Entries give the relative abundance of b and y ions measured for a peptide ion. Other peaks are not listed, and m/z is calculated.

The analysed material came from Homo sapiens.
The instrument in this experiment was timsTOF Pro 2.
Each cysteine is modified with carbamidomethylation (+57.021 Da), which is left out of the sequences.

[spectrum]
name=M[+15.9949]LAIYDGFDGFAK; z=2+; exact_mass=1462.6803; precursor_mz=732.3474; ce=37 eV
# peak_mz,I,assignment
261.127,59,b2
332.164,66,b3
422.240,45,y4
445.248,38,b4
537.267,36,y5
608.311,39,b5
684.335,60,y6
723.338,34,b6
741.357,51,y7
856.384,57,y8
1019.447,100,y9
1132.531,57,y10
1203.568,9,y11

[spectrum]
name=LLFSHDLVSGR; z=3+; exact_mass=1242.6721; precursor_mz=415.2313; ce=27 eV
# peak_mz,I,assignment
319.172,61,y3
392.209,46,y7++
418.241,69,y4
435.725,66,y8++
509.259,87,y9++
531.325,42,y5
565.801,89,y10++
646.352,100,y6
713.362,31,b6
783.411,47,y7
826.446,41,b7
870.443,8,y8

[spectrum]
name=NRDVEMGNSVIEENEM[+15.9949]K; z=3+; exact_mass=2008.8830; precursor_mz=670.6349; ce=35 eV
# peak_mz,I,assignment
271.151,83,b2
294.148,82,y2
537.234,37,y4
547.755,89,y9++
614.289,100,b5
666.276,54,y5
745.330,17,b6
795.319,57,y6
802.351,67,b7
908.403,8,y7
1003.426,40,b9
1007.471,49,y8
1102.495,59,b10
1215.579,19,b11

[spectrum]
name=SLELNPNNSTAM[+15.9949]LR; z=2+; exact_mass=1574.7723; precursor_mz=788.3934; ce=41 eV
# peak_mz,I,assignment
330.166,100,b3
443.250,45,b4
557.293,77,b5
654.346,24,b6
694.355,21,y6
768.389,67,b7
808.398,73,y7
922.441,71,y8
1019.494,61,y9
1133.537,67,y10
1246.621,47,y11

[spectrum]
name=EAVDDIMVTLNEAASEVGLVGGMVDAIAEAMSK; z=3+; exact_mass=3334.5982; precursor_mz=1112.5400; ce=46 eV
# peak_mz,I,assignment
530.209,67,b5
636.302,90,y6
643.293,100,b6
873.402,79,b8
935.450,55,y9
974.450,29,b9
1087.534,99,b10
1279.602,47,y13
1330.620,65,b12
1378.671,12,y14

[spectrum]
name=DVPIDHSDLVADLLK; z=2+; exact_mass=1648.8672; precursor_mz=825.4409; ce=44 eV
# peak_mz,I,assignment
312.155,100,b3
373.281,54,y3
488.308,73,y4
559.345,69,y5
658.413,39,y6
677.325,34,b6
771.497,37,y7
879.384,57,b8
886.524,56,y8
973.556,54,y9
992.468,34,b9
1091.537,15,b10
1110.615,27,y10
1162.574,35,b11
1225.642,27,y11
1277.601,13,b12
1338.726,47,y12
1390.685,36,b13

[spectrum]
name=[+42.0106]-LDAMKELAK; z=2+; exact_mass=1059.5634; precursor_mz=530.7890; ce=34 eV
# peak_mz,I,assignment
218.150,35,y2
331.234,29,y3
460.277,33,y4
601.301,38,b5
730.344,100,b6
843.428,24,b7
914.465,33,b8